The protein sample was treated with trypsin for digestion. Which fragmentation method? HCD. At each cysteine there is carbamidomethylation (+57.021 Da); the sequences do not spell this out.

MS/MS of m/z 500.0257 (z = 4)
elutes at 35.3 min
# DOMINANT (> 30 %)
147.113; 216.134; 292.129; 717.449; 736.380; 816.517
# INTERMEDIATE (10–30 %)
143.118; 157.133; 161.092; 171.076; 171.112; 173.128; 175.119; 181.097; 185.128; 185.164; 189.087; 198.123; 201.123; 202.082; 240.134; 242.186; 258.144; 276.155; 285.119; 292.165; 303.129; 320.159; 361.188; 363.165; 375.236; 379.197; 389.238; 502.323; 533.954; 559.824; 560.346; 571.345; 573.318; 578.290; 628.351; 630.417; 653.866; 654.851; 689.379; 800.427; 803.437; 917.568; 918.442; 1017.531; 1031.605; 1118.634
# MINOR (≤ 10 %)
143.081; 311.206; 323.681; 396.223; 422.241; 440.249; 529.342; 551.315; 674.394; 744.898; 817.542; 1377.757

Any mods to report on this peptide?
No, nothing to report.

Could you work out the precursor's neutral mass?
(m/z − 1.00728) × 4 = 1996.074 Da.

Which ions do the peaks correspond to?
y1+ 147.11
y2+ 276.16
y3+ 389.24
y4+ 502.32
y5+ 630.42
y6+ 717.45
y7+ 816.52
y8+ 917.57
y9+ 1031.61
y10+ 1118.63
y10++ 559.82
y12++ 653.87
y13+ 1377.76
y13++ 689.38
b2+ 201.12
y2-H2O+ 258.14
y10-NH3++ 551.32
y14-NH3++ 744.90
b3-H2O+ 311.21
a2+ 173.13
ST-CO internal 161.09
ST-H2O internal 171.08
ST internal 189.09
SK-H2O internal 198.12
SN internal 202.08
SK internal 216.13
KL internal 242.19
TSN-H2O internal 285.12
YQ internal 292.13
KY internal 292.17
TSN internal 303.13
SKY-H2O internal 361.19
YQA internal 363.17
SKY internal 379.20

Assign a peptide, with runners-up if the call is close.
LSKYQASTSNTVSKLLEK (confident, 99%)

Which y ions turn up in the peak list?
y1, y2, y3, y4, y5, y6, y7, y8, y9, y10, y12 and y13.

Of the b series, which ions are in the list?
b2.